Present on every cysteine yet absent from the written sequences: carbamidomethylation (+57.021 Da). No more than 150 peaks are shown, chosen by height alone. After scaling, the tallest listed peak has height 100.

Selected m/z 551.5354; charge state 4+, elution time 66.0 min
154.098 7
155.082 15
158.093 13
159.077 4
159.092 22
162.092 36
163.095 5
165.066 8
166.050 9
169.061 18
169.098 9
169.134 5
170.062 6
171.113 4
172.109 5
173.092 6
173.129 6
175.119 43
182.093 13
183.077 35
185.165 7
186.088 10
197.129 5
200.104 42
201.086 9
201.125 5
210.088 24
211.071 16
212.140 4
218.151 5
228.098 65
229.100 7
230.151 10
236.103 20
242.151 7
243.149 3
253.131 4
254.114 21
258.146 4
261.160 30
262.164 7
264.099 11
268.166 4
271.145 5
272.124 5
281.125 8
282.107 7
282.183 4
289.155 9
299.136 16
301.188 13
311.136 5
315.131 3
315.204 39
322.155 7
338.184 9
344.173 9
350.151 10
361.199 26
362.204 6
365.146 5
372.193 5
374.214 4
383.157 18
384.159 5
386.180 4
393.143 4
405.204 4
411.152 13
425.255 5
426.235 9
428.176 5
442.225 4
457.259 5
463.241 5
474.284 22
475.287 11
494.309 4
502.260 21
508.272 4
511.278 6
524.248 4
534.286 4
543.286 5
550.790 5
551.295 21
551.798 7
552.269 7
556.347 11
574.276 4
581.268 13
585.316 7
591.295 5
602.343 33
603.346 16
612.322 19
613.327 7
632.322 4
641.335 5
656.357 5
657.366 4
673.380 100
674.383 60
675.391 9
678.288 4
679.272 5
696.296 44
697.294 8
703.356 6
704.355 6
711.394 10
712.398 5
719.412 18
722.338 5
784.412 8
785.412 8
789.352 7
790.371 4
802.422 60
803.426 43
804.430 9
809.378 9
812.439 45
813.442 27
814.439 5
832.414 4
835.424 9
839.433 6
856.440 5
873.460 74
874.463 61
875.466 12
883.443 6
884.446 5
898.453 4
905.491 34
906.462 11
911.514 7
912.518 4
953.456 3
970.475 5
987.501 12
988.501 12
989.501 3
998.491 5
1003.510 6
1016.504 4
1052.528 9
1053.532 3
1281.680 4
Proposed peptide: TKPDKVEIESPGILN(deam)GGEYR, 90%
Elemental formula: C96H155N25O34
Mass error: -2.0 ppm
Bonds covered: 11 of 19
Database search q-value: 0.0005
Order not shown by the fragments: T1-K2, P3-D4, K5-E7, E9-G12, G17-E18
Ions assigned: 175.12 y1, 338.18 y2, 524.25 y4, 581.27 y5, 696.30 y6, 809.38 y7, 703.36 y13^2, 987.50 y18^2, 230.15 b2, 442.23 b4, 911.51 b8, 1281.68 b12, 641.34 b12^2, 158.09 y1-17, 254.11 y4-17^2, 678.29 y6-18, 679.27 y6-17, 212.14 b2-18, 632.32 b12-18^2, 697.29 y6+i, 912.52 b8+i

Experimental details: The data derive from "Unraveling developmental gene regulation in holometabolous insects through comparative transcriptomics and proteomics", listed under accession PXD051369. Sample species: Bombyx mori. Conditions of this sample: material: whole animal; time: pupa, day 3 post-pupation; stage: pupa. The proteins had been digested by trypsin. The instrument in this experiment was Orbitrap Exploris 480; ions were fragmented by HCD.